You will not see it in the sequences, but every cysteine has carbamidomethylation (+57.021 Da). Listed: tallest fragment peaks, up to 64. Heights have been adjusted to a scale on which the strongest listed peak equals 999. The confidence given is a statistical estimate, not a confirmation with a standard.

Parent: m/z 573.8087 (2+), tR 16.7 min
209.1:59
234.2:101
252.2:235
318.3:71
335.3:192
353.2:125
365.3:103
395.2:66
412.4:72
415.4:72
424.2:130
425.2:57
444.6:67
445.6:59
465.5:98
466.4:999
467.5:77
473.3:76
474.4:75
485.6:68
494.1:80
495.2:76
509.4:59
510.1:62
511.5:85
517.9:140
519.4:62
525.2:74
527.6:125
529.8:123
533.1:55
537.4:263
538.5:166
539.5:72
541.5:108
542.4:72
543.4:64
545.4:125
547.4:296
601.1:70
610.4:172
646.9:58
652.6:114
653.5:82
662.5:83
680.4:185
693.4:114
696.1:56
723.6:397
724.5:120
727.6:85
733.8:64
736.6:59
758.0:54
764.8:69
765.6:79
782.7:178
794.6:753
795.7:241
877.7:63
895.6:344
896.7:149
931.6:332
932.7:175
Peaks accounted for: y9++ = 466.4, y8 = 794.6, y7 = 723.6, b9 = 895.6, y9 = 931.6, y5 = 537.4, y8 isotope = 795.7, y2 = 252.2, b3-H2O = 335.3, b8 = 782.7, y9 isotope = 932.7, b6 = 610.4, b9 isotope = 896.7, b4 = 424.2, b3 = 353.2, y7 isotope = 724.5, y6 = 652.6, b7-H2O = 693.4, y3 = 365.3, y2-H2O = 234.2, y5-H2O = 519.4
Candidates, best first:
  SQHAADTALPK(+8): almost certain
Modified residues: a heavy SILAC label on K11
Elemental formula: C42[13C]6H79N13[15N]2O17
Matched intensity: 59%
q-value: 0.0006
Protein: Treacle protein (Tcof1, O08784)
Position in protein: 1093-1103
Observed mass: 1145.603 Da

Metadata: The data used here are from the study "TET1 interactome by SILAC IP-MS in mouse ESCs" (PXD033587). Biological source: Mus musculus. Conditions of this sample: material: embryonic stem cells; silac mix: empty vector IP (light) vs Tet1 FLAG IP (heavy). Digestion: trypsin. The instrument was LTQ Orbitrap Velos, and the fragmentation method was CID. Fragments were measured at unit resolution, so match them within 0.5 m/z.